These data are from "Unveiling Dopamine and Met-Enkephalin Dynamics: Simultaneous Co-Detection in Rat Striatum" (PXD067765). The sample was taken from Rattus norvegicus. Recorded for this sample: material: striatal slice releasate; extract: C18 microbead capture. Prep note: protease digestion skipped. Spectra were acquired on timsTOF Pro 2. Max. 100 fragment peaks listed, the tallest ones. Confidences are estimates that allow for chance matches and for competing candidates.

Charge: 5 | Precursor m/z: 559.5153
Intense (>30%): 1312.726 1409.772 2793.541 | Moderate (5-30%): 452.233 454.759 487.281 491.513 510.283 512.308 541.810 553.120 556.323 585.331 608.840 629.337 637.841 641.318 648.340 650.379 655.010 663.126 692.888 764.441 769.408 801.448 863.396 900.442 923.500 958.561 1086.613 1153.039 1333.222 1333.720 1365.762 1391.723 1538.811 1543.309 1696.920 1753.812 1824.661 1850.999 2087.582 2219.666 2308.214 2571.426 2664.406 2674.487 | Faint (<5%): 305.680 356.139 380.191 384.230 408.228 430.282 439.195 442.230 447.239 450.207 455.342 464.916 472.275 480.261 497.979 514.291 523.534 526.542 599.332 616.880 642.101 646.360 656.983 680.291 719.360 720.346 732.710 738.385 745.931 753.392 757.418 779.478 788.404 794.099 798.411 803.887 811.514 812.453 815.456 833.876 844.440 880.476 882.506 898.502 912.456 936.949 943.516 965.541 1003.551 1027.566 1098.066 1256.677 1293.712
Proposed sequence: KTEKKAKEPSEKPPEKPSKSERVR (98%)
PTMs: none
Chemical formula: C120H209N37O39
Precursor mass error: -3.8 ppm
Bond coverage: 11 of 23
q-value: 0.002
Stretches of unproven order: T2-E3, K5-E8, S10-E11, P14-E15, K16-K19, S20-E21, R22-R24
Identified fragments: y(3) = 430.282, int. KEPS = 442.230, b(8)(2+) = 472.275, b(4) = 487.281, y(15)(3+) = 585.331, y(10)-H2O(2+) = 599.332, y(5)-NH3 = 629.337, y(5) = 646.360, y(11)-NH3(2+) = 648.340, b(12)(2+) = 692.888, y(6)-NH3 = 757.418, y(21)(3+) = 812.453, y(7)-NH3 = 844.440, y(9) = 1086.613, b(11) = 1256.677, y(11) = 1312.726, y(23)(2+) = 1333.222, y(23)(2+) 13C = 1333.720, y(12) = 1409.772, y(16) = 1850.999, prec = 2793.541